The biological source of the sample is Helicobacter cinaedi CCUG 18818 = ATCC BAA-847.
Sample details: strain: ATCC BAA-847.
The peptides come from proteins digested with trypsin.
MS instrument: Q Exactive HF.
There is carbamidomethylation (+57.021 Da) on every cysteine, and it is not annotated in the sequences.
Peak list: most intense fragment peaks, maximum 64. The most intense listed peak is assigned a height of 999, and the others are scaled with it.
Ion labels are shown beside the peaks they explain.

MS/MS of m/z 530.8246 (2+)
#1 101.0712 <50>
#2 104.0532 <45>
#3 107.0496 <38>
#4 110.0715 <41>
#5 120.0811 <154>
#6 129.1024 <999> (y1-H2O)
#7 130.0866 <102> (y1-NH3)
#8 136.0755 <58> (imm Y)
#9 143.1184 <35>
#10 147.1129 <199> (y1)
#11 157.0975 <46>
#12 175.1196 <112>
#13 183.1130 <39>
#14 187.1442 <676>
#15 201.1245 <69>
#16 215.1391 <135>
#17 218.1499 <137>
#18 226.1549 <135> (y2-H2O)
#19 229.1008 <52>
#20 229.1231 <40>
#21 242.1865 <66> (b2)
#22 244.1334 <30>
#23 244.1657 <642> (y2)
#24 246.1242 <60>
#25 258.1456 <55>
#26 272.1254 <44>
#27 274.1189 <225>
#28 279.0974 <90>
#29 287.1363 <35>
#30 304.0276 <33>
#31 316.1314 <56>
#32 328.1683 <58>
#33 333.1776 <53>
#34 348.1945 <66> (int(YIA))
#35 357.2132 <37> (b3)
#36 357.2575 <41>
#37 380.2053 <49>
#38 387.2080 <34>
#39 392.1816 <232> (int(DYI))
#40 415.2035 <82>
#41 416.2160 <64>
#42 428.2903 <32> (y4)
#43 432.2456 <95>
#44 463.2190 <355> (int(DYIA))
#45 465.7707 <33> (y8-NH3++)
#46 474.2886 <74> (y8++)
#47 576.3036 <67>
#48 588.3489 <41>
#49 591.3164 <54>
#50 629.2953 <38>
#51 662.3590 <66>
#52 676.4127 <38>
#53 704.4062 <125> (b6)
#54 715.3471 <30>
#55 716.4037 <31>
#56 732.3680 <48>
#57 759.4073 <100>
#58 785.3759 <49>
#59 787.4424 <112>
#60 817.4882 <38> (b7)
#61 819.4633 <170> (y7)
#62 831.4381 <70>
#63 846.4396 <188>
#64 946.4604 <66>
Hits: {"LKDYIAIPK": "99%"}
PTMs: none
Formula: C51H85N11O13
Calculated mass: 1059.6328 Da
Precursor error: +1.7 ppm
Backbone bonds with an ion: 7 of 8
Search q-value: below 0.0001
Observed mass: 1059.635 Da
Order not shown by the fragments: Y4-I5